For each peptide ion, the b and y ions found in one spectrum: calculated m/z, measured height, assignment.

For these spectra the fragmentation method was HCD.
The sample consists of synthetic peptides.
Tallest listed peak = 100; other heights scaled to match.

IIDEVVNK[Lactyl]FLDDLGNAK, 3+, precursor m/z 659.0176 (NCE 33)
147.113: 17 [y1]
195.111: 2 [y4^2]
218.150: 16 [y2]
227.175: 32 [b2]
332.193: 15 [y3]
342.202: 18 [b3]
389.214: 42 [y4]
471.245: 17 [b4]
492.274: 10 [b8^2]
502.298: 48 [y5]
570.313: 28 [b5]
596.814: 4 [y10^2]
617.325: 42 [y6]
669.382: 16 [b6]
732.352: 100 [y7]
783.425: 11 [b7]
845.436: 99 [y8]
983.541: 22 [b8]
992.505: 79 [y9]
1192.621: 13 [y10]
1306.664: 15 [y11]
1405.732: 6 [y12]

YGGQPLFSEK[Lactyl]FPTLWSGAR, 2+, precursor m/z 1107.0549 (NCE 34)
175.119: 12 [y1]
221.092: 27 [b2]
246.156: 2 [y2]
278.114: 10 [b3]
303.178: 7 [y3]
390.210: 19 [y4]
406.172: 19 [b4]
503.225: 3 [b5]
576.289: 21 [y5]
616.309: 6 [b6]
689.373: 7 [y6]
712.348: 1 [b12^2]
763.377: 4 [b7]
790.421: 5 [y7]
887.473: 100 [y8]
904.473: 2 [y15^2]
1034.542: 53 [y9]
1179.568: 1 [b10]
1234.658: 38 [y10]
1363.700: 24 [y11]
1450.733: 74 [y12]
1597.801: 45 [y13]
1710.885: 8 [y14]
1807.938: 35 [y15]

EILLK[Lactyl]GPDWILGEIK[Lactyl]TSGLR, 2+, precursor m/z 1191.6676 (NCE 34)
175.119: 44 [y1]
243.134: 69 [b2]
345.224: 8 [y3]
356.218: 59 [b3]
432.257: 7 [y4]
533.304: 23 [y5]
733.420: 25 [y6]
846.504: 18 [y7]
975.547: 9 [y8]
1032.568: 70 [y9]
1145.652: 90 [y10]
1258.737: 40 [y11]
1444.816: 39 [y12]
1559.843: 10 [y13]
1656.896: 46 [y14]
1713.917: 100 [y15]
1914.033: 21 [y16]

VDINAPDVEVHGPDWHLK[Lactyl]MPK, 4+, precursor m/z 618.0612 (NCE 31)
147.113: 17 [y1]
188.107: 6 [y3^2]
215.103: 94 [b2]
244.166: 71 [y2]
328.187: 10 [b3]
375.206: 25 [y3]
413.236: 17 [y6^2]
442.230: 14 [b4]
473.240: 1 [y11^3]
506.276: 40 [y7^2]
513.267: 12 [b5]
563.789: 1 [y8^2]
575.322: 25 [y4]
582.299: 13 [y14^3]
612.316: 8 [y9^2]
620.642: 2 [y15^3]
640.826: 30 [y10^2]
652.993: 100 [y16^3]
672.333: 2 [b13^2]
676.672: 19 [y17^3]
688.406: 28 [y5]
709.356: 55 [y11^2]
714.686: 1 [y18^3]
725.346: 1 [b7]
758.890: 22 [y12^2]
823.411: 11 [y13^2]
824.415: 12 [b8]
825.465: 8 [y6]
872.946: 34 [y14^2]
891.416: 1 [b16^2]
930.459: 18 [y15^2]
953.457: 1 [b9]
978.985: 70 [y16^2]
1011.544: 13 [y7]
1014.504: 15 [y17^2]
1071.526: 5 [y18^2]
1113.536: 1 [b19^2]
1126.571: 1 [y8]
1223.624: 8 [y9]
1280.646: 23 [y10]
1417.704: 13 [y11]
1516.773: 1 [y12]
1645.816: 1 [y13]

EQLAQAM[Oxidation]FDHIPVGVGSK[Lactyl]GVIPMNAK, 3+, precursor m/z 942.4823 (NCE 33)
147.113: 11 [y1]
218.150: 5 [y2]
258.108: 30 [b2]
332.193: 16 [y3]
371.193: 9 [b3]
463.233: 7 [y4]
515.292: 3 [y9^2]
560.286: 100 [y5]
673.370: 16 [y6]
772.439: 4 [y7]
829.460: 20 [y8]
888.495: 3 [y17^2]
1029.576: 4 [y9]
1116.608: 2 [y10]
1173.630: 11 [y11]
1187.515: 5 [b10]
1300.599: 4 [b11]
1329.719: 5 [y13]
1525.841: 12 [y15]

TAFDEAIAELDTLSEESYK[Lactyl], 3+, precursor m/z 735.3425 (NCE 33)
173.092: 31 [b2]
320.160: 3 [b3]
435.187: 10 [b4]
564.230: 6 [b5]
635.267: 31 [b6]
727.314: 25 [y5]
748.351: 18 [b7]
814.346: 100 [y6]
819.388: 11 [b8]
927.431: 30 [y7]
948.431: 16 [b9]
1028.478: 25 [y8]
1061.515: 3 [b10]
1143.505: 49 [y9]
1256.589: 15 [y10]
1385.632: 7 [y11]
1456.669: 7 [y12]